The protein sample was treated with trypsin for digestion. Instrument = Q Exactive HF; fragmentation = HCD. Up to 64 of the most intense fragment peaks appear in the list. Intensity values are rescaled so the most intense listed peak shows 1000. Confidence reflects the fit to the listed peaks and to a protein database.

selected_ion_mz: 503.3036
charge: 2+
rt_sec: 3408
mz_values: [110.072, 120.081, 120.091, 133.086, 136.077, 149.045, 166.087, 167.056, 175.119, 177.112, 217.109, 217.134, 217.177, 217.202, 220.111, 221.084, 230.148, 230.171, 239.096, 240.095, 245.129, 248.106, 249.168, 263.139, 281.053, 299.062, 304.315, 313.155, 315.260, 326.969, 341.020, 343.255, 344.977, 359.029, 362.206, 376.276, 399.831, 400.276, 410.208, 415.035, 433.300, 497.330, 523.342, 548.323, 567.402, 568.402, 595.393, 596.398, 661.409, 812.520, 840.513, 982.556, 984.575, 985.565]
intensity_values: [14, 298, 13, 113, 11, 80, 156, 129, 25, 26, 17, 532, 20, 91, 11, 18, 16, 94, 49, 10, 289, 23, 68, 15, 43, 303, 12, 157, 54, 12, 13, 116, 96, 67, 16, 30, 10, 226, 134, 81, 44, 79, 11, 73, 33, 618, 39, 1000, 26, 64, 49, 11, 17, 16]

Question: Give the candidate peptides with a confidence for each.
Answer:
- [+229.1629]-LGPVPFF - 99%

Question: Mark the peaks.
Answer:
596.40,b4
568.40,a4
217.13,int(PF-CO)
120.08,Imm-F
245.13,int(PF)
400.28,b2
313.16,y2
166.09,y1
410.21,y3
343.26,b1
230.17,whole tag
497.33,b3
812.52,a6
315.26,a1
840.51,b6

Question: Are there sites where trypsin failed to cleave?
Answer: The peptide contains none.